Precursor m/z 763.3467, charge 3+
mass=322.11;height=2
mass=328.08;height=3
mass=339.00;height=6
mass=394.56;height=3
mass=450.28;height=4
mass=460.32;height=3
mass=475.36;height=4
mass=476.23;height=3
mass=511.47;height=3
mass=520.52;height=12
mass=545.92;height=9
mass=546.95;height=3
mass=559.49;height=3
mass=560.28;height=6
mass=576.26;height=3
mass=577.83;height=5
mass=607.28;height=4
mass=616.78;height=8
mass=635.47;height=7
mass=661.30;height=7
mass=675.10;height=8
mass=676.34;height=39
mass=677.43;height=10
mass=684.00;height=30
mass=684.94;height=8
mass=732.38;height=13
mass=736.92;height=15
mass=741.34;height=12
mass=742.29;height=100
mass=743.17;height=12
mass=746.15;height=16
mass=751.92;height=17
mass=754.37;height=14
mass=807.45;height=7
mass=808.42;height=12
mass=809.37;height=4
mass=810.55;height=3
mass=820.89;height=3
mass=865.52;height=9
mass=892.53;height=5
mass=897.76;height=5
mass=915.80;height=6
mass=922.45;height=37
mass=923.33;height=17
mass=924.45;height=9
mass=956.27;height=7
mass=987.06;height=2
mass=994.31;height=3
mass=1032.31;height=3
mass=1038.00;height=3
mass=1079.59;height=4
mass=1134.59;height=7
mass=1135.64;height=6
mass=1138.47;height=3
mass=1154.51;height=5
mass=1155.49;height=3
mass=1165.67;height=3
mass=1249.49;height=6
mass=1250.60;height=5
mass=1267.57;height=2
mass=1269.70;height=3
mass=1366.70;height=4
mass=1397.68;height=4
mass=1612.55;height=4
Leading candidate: RSQSTTFNPDDM[Oxidation]SEPEFKR - 99%
Modifications: oxidation on M12
Formula: C95H146N28O36S
Calculated monoisotopic mass: 2287.0175 Da
Backbone bonds with an ion: 11 of 18
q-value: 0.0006
Organism: Homo sapiens
Neutral mass: 2287.018 Da
Residues whose order the peaks leave open: R1-T5, P15-E16, F17-R19
Explained peaks:
mz,ion
450.28,y3
676.34,y5
892.53,y7
520.52,y8^2
1154.51,y9
577.83,y9^2
1269.70,y10
635.47,y10^2
1366.70,y11
684.00,y11^2
560.28,b5
661.30,b6
808.42,b7
922.45,b8
1134.59,b10
1249.49,b11
742.29,b13^2
1612.55,b14
677.43,y5+i
809.37,b7+i
923.33,b8+i
1135.64,b10+i
1155.49,y9+i
1250.60,b11+i

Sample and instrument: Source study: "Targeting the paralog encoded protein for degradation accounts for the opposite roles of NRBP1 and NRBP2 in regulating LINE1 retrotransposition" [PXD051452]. The biological source of the sample is Homo sapiens. Recorded for this sample: strain: MCF-7; material: cells; extract: immunoprecipitate, in-gel trypsin digest. Proteins were digested with trypsin. The fragment scans are low resolution (about ±0.5 m/z).